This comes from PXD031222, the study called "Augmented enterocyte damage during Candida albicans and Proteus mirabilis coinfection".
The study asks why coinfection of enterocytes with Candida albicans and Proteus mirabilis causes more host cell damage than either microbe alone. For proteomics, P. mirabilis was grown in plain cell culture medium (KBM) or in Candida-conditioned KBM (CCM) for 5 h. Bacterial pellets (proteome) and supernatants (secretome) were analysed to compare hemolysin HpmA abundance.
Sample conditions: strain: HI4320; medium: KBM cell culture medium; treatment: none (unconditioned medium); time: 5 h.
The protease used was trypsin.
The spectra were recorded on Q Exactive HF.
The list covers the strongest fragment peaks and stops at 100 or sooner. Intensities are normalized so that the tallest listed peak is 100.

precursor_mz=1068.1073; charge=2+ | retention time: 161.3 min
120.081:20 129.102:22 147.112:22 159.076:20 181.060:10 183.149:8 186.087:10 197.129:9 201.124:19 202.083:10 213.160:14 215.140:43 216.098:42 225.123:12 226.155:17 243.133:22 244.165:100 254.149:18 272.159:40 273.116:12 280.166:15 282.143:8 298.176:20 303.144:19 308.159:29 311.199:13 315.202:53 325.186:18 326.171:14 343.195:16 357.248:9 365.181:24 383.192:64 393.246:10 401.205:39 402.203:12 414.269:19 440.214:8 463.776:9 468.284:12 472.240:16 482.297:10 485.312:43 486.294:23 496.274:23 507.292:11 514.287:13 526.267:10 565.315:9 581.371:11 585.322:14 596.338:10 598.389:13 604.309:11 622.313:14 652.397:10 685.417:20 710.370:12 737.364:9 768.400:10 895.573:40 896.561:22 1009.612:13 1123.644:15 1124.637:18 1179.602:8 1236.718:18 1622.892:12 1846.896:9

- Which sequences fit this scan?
  EITGLANSLLNNPISIAVAPK
Match probability: 99%

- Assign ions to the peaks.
  y1-H2O: 129.102
y1: 147.112
int(TG): 159.076
int(AN): 186.087
int(SL): 201.124
int(NS): 202.083
a2: 215.140
b2-H2O: 225.123
y2-H2O: 226.155
b2: 243.133
y2: 244.165
int(ITG-H2O): 254.149
int(ITG): 272.159
int(ANS): 273.116
y3-NH3: 298.176
y3: 315.202
int(NPI): 325.186
b3-H2O: 326.171
int(TGLA): 343.195
b4-H2O: 383.192
b4: 401.205
y4: 414.269
y5-NH3: 468.284
int(PISIA): 482.297
y5: 485.312
a5: 486.294
b5-H2O: 496.274
b5: 514.287
y6-NH3: 581.371
b6: 585.322
y6: 598.389
y7: 685.417
y9: 895.573
y10: 1009.612
y11: 1123.644
y12: 1236.718